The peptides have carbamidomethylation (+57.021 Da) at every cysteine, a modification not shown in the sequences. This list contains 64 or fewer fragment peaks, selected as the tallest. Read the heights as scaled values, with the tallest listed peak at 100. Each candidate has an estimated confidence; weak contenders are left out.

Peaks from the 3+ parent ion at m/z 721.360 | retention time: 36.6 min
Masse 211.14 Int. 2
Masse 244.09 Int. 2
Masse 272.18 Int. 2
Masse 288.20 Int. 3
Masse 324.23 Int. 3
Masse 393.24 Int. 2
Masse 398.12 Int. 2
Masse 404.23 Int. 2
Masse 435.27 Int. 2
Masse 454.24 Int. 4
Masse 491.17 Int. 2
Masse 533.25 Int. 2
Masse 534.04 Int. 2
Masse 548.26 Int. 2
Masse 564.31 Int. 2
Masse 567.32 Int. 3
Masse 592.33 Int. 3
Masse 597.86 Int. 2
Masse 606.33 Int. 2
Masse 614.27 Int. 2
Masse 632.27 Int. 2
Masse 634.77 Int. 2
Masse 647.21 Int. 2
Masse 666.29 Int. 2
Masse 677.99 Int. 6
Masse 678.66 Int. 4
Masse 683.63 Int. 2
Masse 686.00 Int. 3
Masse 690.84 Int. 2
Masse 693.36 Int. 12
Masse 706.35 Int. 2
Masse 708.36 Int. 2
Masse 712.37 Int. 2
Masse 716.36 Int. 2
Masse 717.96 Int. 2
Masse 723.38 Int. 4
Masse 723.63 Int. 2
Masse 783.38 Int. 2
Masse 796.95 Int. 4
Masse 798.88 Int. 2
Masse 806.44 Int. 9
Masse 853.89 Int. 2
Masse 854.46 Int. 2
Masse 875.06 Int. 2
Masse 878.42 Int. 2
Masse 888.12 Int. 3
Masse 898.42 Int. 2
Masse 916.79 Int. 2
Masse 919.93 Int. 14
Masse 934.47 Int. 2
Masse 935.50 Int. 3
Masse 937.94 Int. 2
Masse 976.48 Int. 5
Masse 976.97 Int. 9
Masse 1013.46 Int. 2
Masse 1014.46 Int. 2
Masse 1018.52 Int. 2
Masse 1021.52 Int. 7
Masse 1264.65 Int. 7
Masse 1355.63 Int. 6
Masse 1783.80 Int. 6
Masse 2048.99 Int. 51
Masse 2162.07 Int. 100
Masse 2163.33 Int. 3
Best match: IPLNESQ[Deamidated]DDKSQIEEFIR (75%); alternatively IPLN[Deamidated]ESQDDKSQIEEFIR (10%)
Positional isomers that this scan does not fully resolve.
From protein: 4-hydroxyphenylpyruvate dioxygenase (CCNA_02616, A0A0H3CB33)
Peak annotations (best match): b2 211.14, y2 288.20, b3 324.23, y3 435.27, y4 564.31, b5 567.32, y5 693.36, b7 783.38, y6 806.44, y14-H2O++ 853.89, b8 898.42, y15++ 919.93, b16++ 937.94, y16++ 976.48, b9 1013.46, b9 iso1 1014.46, y8 1021.52, y10 1264.65, y17 2048.99, parent 2162.07

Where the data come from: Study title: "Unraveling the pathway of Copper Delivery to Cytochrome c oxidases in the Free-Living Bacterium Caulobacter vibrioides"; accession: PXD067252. The sample originates from Caulobacter vibrioides NA1000. The sample: strain: NA1000; material: whole cells. Proteolysis: trypsin. MS/MS acquired on timsTOF Pro.